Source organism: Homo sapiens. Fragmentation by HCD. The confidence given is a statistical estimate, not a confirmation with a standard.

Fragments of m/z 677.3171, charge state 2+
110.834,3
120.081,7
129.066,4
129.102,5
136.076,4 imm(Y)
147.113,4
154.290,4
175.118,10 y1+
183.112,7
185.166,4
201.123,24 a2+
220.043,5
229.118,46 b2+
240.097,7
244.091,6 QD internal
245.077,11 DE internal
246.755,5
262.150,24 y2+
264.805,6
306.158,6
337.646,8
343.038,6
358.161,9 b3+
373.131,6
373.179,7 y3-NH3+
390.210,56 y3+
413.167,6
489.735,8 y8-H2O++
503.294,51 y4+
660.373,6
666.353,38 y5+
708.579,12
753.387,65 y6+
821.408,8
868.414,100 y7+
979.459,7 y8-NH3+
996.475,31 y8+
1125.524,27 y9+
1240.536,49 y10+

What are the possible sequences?
IDEQDSYIQSR
P(correct): 99%

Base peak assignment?
Ion y7+ is the peak at m/z 868.414: the last 7 residues (DSYIQSR), charge 1+.

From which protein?
Syntaxin-5 (STX5, Q13190), residues 259 to 269.